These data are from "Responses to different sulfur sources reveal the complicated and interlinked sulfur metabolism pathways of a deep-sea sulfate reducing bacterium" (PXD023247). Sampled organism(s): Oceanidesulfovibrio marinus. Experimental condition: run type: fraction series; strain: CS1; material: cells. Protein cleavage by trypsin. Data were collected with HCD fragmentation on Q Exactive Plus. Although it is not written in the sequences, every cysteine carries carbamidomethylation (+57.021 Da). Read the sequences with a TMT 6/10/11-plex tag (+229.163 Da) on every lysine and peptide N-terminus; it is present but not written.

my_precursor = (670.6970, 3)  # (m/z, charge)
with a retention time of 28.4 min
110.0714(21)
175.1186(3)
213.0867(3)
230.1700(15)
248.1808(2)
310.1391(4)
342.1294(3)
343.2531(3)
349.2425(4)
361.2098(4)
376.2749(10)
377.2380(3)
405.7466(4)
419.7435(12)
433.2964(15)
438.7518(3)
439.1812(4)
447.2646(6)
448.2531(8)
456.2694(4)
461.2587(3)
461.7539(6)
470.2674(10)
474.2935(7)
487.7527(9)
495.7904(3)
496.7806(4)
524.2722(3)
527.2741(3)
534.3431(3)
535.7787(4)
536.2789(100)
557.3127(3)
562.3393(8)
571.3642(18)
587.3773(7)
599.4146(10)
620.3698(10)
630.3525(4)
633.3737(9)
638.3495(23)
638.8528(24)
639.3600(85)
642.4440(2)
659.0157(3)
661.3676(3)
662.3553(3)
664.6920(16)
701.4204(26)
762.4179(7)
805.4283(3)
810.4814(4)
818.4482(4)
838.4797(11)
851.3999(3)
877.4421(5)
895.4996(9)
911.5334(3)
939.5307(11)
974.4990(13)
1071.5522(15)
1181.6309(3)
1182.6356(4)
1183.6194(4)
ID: MLLNHTPPDEAEGK [99%]
Elemental formula: C82[13C]8H146N20[15N]2O27S | Error: +1.7 ppm | Intensity explained: 57% | Backbone bonds with an ion: 13 of 13 | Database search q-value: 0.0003 | Organism: Oceanidesulfovibrio marinus
Labelled peaks: 110.0714: imm H | 213.0867: internal PD | 230.1700: tag ion | 310.1391: internal PPD | 342.1294: internal PDE | 361.2098: b(1) | 376.2749: y(1) | 419.7435: b(5)++ | 433.2964: y(2) | 439.1812: internal PPDE | 461.2587: b(6)-H2O++ | 461.7539: b(6)-NH3++ | 470.2674: b(6)++ | 474.2935: b(2) | 487.7527: y(7)++ | 527.2741: y(8)-H2O++ | 536.2789: y(8)++ | 562.3393: y(3) | 587.3773: b(3) | 633.3737: y(4) | 664.6920: parent-H2O+++ | 701.4204: b(4) | 762.4179: y(5) | 810.4814: a(5) | 838.4797: b(5) | 877.4421: y(6) | 911.5334: a(6) | 939.5307: b(6) | 974.4990: y(7) | 1071.5522: y(8)